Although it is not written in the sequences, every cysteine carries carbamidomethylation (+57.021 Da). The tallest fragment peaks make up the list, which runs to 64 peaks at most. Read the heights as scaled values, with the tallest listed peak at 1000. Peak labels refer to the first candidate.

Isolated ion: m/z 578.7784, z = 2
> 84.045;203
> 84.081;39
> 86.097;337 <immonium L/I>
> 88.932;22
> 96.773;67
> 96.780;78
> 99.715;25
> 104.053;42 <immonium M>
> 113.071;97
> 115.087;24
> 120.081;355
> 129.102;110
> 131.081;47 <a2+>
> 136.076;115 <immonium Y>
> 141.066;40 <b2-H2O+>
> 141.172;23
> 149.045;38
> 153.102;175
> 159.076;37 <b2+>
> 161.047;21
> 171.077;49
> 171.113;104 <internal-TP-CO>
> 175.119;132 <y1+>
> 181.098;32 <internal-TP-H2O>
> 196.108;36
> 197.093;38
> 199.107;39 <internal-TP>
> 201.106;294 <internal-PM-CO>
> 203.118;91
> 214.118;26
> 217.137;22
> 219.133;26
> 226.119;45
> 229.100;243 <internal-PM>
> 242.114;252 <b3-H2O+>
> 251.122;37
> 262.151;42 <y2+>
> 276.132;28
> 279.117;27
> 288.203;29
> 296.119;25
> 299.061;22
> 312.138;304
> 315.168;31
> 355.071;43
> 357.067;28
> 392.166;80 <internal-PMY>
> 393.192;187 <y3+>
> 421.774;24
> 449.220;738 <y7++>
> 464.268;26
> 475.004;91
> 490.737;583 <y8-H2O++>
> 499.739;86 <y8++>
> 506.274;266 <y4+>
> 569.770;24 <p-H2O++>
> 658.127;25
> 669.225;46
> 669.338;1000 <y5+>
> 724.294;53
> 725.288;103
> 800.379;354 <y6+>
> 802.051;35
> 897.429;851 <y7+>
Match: ASTPMYLMSR
Estimated confidence: 99%
Chemical formula: C49H81N13O15S2
Calculated monoisotopic mass: 1155.5417 Da
Mass error: +0.5 ppm
Matched intensity: 70%
Backbone bonds with an ion: 8 of 9
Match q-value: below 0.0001
Protein's organism: Escherichia coli
Order taken from the database: A1-S2

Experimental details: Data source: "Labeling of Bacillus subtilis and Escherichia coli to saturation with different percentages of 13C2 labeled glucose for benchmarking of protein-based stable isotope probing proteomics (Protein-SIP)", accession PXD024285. The study covers Escherichia coli and Bacillus subtilis subsp. subtilis 6051-HGW. Recorded for this sample: strain: K12; material: cells; medium: M9 minimal medium with glucose; treatment: glucose-2-13C labeling; dose: 0% 13C2 glucose (natural abundance). Protease: trypsin. Peptides were fragmented with HCD and the spectra were recorded on Q Exactive Plus.